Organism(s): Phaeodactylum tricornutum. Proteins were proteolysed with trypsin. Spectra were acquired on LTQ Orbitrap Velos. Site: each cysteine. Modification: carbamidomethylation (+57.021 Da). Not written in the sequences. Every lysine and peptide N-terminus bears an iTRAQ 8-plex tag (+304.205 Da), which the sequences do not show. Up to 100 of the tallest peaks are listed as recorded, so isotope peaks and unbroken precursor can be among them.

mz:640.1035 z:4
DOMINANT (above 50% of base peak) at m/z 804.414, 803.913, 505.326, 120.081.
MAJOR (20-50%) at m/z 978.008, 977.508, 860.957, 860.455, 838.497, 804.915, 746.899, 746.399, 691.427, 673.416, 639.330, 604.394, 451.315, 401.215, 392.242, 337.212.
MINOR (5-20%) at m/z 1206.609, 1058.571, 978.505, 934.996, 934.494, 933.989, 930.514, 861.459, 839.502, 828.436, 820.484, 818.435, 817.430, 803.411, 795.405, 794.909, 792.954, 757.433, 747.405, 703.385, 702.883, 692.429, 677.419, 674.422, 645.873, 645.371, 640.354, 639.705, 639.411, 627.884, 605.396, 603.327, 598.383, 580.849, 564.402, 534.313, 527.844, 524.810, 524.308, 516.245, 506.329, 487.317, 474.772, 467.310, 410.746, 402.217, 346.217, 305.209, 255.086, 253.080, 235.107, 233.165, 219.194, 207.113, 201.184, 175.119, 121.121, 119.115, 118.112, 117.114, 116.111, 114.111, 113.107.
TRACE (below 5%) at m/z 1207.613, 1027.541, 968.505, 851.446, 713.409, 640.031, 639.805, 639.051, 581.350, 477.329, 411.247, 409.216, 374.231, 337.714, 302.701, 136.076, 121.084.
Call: SIVSFLDSDELVKDPER - near certain, 99%
Mods: only the fixed ones | Mass error: -1.9 ppm | Species: Phaeodactylum tricornutum | Observed mass: 2556.385 Da | Stretches of unproven order: P15-E16
Matched peaks: 803.91: y11++; 804.41: y11++ 13C; 505.33: b2; 860.46: y12++; 401.22: y3; 860.96: y12++ 13C; 746.40: y10++; 978.01: y14++ 13C; 673.42: b4-H2O; 604.39: b3; 691.43: b4; 838.50: b5; 977.51: y14++; 804.92: y11++ 13C2; 746.90: y10++ 13C; 392.24: b1; 934.49: y13++ 13C; 861.46: y12++ 13C2; 978.51: y14++ 13C2; 702.88: y9++; 933.99: y13++; 207.11: internal-SF-CO; 820.48: b5-H2O; 645.37: y8++; 674.42: b4-H2O 13C; 645.87: y8++ 13C; 524.31: y6++; 474.77: y5++; 580.85: y7++; 487.32: b2-H2O; 839.50: b5 13C; 121.12: reporter ion; 703.39: y9++ 13C; 235.11: internal-SF; 113.11: reporter ion; 506.33: b2 13C; 402.22: y3 13C; 747.41: y10++ 13C2; 117.11: reporter ion; 692.43: b4 13C; 794.91: y11-H2O++; 935.00: y13++ 13C2; 516.25: y4; 116.11: reporter ion; 605.40: b3 13C; 795.41: y11-H2O++ 13C; 524.81: y6++ 13C; 119.12: reporter ion; 114.11: reporter ion; 175.12: y1; 118.11: reporter ion; 581.35: y7++ 13C; 477.33: a2; 968.51: y14-H2O++; 851.45: y12-H2O++